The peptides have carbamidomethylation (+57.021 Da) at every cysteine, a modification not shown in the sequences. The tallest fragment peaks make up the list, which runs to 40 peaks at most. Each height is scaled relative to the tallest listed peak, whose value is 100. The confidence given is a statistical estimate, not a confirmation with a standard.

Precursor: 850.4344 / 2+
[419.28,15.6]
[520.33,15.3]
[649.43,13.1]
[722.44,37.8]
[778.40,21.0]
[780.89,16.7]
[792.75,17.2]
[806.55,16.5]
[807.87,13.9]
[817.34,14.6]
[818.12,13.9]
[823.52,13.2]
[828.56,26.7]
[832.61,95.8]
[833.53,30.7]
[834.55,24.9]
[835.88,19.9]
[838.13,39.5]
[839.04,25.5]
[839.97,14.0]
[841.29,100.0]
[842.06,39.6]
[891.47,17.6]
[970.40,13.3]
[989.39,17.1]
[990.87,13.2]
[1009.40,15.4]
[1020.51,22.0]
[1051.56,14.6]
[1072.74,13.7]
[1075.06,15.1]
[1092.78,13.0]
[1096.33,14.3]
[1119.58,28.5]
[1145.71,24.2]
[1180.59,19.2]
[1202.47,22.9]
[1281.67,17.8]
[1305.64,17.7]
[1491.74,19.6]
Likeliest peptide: AHSVSVVELEETPFR - 99%
Modified residues: none; Formula: C75H118N20O25; Mass error: -2.0 ppm; Source protein: Apoptosis-inducing factor 3 (Aifm3, Q3TY86); Protein positions: 355-369; Organism: Mus musculus
Annotation: {"419.28": "y3", "520.33": "y4", "649.43": "y5", "778.40": "y6", "841.29": "prec-18^2", "891.47": "y7", "1020.51": "y8", "1051.56": "b10", "1119.58": "y9", "1180.59": "b11", "1281.67": "b12", "1305.64": "y11", "1491.74": "y13"}

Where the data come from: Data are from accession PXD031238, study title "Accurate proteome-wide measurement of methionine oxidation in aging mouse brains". The sample material stems from Mus musculus. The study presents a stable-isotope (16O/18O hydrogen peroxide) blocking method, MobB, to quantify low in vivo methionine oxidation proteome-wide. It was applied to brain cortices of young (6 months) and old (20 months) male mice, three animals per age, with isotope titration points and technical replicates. Cortex lysed in SDS/TEAB, oxidized with 18O or 16O H2O2, reduced, alkylated, S-trap trypsin digest; light/heavy titration mixes, high-pH C18 spin fractionation; nanoLC C18 on Orbitrap Fusion Lumos, DDA with ion-trap CID MS2. Experimental condition: strain: C57BL/6; material: brain cortex. Enzymatic digestion was performed using trypsin. MS/MS on Orbitrap Fusion Lumos, fragmentation by CID. Expect fragment mass errors of up to 0.5 m/z.